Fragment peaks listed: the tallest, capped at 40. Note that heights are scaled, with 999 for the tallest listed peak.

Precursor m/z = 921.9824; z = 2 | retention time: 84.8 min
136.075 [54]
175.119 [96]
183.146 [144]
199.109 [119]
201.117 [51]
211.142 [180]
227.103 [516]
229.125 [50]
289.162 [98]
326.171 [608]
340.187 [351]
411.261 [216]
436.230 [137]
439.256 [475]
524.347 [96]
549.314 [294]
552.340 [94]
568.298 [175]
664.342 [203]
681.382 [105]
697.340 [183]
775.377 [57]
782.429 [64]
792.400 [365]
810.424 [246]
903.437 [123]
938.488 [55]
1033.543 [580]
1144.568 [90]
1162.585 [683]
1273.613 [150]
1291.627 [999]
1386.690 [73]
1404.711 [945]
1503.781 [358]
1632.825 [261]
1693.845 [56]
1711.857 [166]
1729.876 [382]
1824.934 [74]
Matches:
- IPEVLEELQQDLFNR - 99%
PTMs: none | Explained intensity: 95% | Order taken from the database: L8-Q9
Peak annotations: 175.12 [y1], 289.16 [y2], 436.23 [y3], 549.31 [y4], 664.34 [y5], 792.40 [y6], 1033.54 [y8], 1162.59 [y9], 1291.63 [y10], 1404.71 [y11], 1503.78 [y12], 1632.83 [y13], 1729.88 [y14], 211.14 [b2], 340.19 [b3], 439.26 [b4], 552.34 [b5], 681.38 [b6], 810.42 [b7], 775.38 [y6-NH3], 903.44 [y7-NH3], 1144.57 [y9-H2O], 1273.61 [y10-H2O], 1386.69 [y11-H2O], 1711.86 [y14-H2O], 411.26 [a4], 524.35 [a5], 782.43 [a7], 199.11 [internal PE-CO], 227.10 [internal PE], 326.17 [internal PEV], 568.30 [internal PEVLE], 697.34 [internal PEVLEE]

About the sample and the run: The proteins were cleaved with trypsin.